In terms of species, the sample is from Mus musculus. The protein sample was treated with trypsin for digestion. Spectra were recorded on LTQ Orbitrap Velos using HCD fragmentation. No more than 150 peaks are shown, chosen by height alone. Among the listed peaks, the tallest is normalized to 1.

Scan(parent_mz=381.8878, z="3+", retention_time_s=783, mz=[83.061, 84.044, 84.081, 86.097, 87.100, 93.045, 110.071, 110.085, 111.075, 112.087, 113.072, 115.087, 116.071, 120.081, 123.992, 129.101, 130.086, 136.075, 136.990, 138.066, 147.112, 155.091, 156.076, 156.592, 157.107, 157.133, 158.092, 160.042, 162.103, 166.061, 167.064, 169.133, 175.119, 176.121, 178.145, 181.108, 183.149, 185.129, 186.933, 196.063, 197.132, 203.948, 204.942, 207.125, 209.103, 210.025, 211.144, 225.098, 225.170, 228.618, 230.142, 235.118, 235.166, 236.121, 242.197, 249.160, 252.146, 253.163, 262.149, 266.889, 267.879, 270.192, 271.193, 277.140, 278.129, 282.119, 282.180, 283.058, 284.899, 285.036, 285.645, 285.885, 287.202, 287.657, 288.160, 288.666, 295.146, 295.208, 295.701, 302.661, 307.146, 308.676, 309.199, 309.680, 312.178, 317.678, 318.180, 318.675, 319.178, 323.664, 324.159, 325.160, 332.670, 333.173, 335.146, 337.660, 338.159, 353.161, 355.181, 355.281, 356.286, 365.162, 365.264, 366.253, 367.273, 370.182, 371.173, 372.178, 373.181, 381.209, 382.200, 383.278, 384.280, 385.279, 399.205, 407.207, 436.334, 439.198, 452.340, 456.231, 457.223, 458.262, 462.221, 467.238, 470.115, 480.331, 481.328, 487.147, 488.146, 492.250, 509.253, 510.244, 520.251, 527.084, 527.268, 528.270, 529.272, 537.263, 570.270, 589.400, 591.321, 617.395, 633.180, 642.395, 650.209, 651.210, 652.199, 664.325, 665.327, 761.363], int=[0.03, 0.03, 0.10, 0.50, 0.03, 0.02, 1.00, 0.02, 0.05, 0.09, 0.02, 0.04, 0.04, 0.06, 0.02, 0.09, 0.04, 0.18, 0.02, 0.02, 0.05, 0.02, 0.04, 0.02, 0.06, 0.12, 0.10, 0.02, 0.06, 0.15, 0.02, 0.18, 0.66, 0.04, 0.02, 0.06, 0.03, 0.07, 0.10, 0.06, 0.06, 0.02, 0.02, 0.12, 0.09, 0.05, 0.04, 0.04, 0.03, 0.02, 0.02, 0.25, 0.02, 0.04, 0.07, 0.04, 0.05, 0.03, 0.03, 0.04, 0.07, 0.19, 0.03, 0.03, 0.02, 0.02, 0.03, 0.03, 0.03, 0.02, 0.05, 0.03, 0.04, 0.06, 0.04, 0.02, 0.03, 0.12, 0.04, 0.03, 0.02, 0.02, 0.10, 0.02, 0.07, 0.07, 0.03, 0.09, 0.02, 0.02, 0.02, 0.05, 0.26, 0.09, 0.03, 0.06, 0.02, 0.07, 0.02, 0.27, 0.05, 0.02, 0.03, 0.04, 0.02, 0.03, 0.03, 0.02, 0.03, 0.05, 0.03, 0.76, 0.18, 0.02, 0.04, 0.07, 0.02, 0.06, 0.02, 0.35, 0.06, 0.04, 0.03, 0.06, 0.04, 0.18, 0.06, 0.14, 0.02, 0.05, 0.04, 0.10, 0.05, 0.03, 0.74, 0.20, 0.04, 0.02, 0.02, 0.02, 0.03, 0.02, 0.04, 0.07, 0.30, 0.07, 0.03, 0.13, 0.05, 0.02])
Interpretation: RLIPHAGSHR
P(correct): 99%
PTMs: none
Elemental formula: C49H82N20O12
Precursor error: -0.5 ppm
Explained intensity: 53%
Bonds covered: 7 of 9
Specificity: one end was not made by the enzyme
Order not shown by the fragments: R1-L2, I3-P4
Matched peaks: 175.119 [y1], 312.178 [y2], 156.592 [y2 2+], 399.205 [y3], 456.231 [y4], 228.618 [y4 2+], 527.268 [y5], 664.325 [y6], 332.670 [y6 2+], 270.192 [b2], 480.331 [b4], 617.395 [b5], 309.199 [b5 2+], 157.107 [y1-H2O], 158.092 [y1-NH3], 439.198 [y4-NH3], 509.253 [y5-H2O], 510.244 [y5-NH3], 323.664 [y6-H2O 2+], 324.159 [y6-NH3 2+], 253.163 [b2-NH3], 365.264 [b3-H2O], 366.253 [b3-NH3], 242.197 [a2], 355.281 [a3], 181.108 [internal-HA-CO], 183.149 [internal-IP-CO], 207.125 [internal-PH-CO], 209.103 [internal-HA], 211.144 [internal-IP], 225.098 [internal-SH], 235.118 [internal-PH], 282.119 [internal-GSH], 86.097 [imm. L/I], 110.071 [imm. H], 112.087 [imm. R-NH3], 87.100 [imm. L/I iso1], 111.075 [imm. H iso1], 176.121 [y1 iso1], 236.121 [internal-PH iso1], 271.193 [b2 iso1], 333.173 [y6 2+ iso1], 356.286 [a3 iso1], 528.270 [y5 iso1], 529.272 [y5 iso2], 665.327 [y6 iso1]